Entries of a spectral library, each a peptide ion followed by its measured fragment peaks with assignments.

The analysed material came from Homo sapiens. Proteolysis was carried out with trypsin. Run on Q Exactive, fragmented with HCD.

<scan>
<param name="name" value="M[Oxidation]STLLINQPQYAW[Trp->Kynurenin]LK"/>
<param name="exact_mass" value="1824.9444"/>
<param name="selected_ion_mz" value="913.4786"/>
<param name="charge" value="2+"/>
<x>110.072 120.081 129.102 130.086 136.076 147.113 153.066 171.076 199.108 199.180 207.080 211.144 215.139 217.064 226.119 227.102 227.175 235.075 243.108 244.129 244.166 260.197 261.127 284.160 300.101 303.877 310.213 312.192 318.112 323.208 328.223 336.122 340.186 367.196 374.210 385.210 389.181 403.200 413.184 415.254 418.230 421.212 431.195 433.245 449.206 450.271 460.219 477.244 498.293 514.249 517.267 517.299 521.308 526.269 534.295 544.278 562.290 566.366 611.374 612.342 613.314 639.350 650.292 657.363 675.371 684.370 702.317 742.360 763.377 796.468 870.416 904.477 909.481 917.476 933.523 969.487 1004.560 1005.464 1019.532 1020.514 1037.539 1101.533 1117.654 1118.554 1134.557 1151.583 1162.562 1213.675 1247.648 1258.746 1264.666 1275.632 1314.755 1315.762 1337.732 1371.788 1372.787 1377.753 1485.866 1490.834</x>
<h>5 5 11 5 5 12 4 5 7 4 6 5 7 10 6 23 4 47 5 7 7 9 5 7 8 4 5 4 42 9 6 22 21 5 4 5 9 6 6 4 9 9 30 8 23 10 11 7 7 10 4 4 19 8 10 16 18 19 5 7 5 4 16 5 5 17 5 6 7 5 5 5 100 6 5 5 7 6 6 17 10 4 5 4 10 67 4 4 6 7 54 5 4 4 12 11 18 35 6 12</h>
<assignment>"" "" "y1-H2O+" "y1-NH3+" "imm. Y" "y1+" "" "b2-CH4SO+" "" "int(LL-CO)" "a2+" "" "int(TL)" "b2-H2O+" "int(QP)" "" "int(LL)" "b2+" "int(NQ)" "" "" "y2+" "" "" "" "" "int(TLL-H2O)" "" "b3-H2O+" "" "int(TLL)" "b3+" "" "" "" "b4-CH4SO+" "int(PQY)" "" "" "int(STLL)" "" "a4+" "b4-H2O+" "y3-NH3+" "b4+" "y3+" "int(PQYA)" "" "b5-CH4SO+" "" "" "" "y4+" "" "a5+" "b5-H2O+" "b5+" "" "b6-CH4SO+" "" "" "" "int(PQYAW[Trp->Kynurenin])" "b6-H2O+" "b6+" "y5+" "" "" "int(PQYAW[Trp->Kynurenin]L)" "" "" "precursor-H2O++" "y7+" "b8+" "" "" "" "" "" "y8-NH3+" "y8+" "" "" "" "y9-NH3+" "y9+" "" "" "y10-NH3+" "" "y10+" "" "" "" "" "" "" "y11+" "" "y12+"</assignment>
</scan>
Posterior probability: 0.90